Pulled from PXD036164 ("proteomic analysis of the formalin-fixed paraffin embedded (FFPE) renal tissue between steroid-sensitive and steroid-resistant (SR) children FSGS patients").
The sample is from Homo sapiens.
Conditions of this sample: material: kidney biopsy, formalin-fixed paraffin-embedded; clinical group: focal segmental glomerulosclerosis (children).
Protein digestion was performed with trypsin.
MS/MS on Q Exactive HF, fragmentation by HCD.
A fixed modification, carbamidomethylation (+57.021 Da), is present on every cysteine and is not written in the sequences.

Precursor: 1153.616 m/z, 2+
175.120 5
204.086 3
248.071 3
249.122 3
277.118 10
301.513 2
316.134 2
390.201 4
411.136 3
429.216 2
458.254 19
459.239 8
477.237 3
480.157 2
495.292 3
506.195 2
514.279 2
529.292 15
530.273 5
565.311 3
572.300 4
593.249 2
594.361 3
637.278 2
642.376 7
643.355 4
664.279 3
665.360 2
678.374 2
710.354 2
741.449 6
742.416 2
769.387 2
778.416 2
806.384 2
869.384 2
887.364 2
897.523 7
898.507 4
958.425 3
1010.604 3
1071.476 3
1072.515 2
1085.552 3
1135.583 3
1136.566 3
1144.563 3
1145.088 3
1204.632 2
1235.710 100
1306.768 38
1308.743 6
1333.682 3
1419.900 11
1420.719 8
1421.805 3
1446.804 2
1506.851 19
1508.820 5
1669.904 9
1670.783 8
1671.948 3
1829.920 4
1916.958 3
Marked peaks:
* 175.12 = y1
* 248.07 = internal SC
* 249.12 = a2
* 277.12 = b2
* 390.20 = b3
* 411.14 = internal SCY
* 458.25 = y3
* 477.24 = b4
* 495.29 = internal PQIK[+27.9949]
* 529.29 = y4
* 594.36 = internal PQIK[+27.9949]V
* 642.38 = y5
* 741.45 = y6
* 887.36 = b7
* 897.52 = y7
* 1010.60 = y8
* 1071.48 = b9
* 1145.09 = parent-NH3++
* 1235.71 = y10
* 1306.77 = y11
* 1506.85 = y13
Possible peptides:
#1 FELSCYSLAPQIK[+27.9949]VIAPWR | 90%
Monoisotopic mass: 2305.1929 Da
Explained intensity: 63%
Protein match: Argininosuccinate synthase (ASS1, P00966)
Position in protein: 128-146
Measured neutral mass: 2305.217 Da
Order not shown by the fragments: F1-E2, C5-Y6, P10-Q11, P17-W18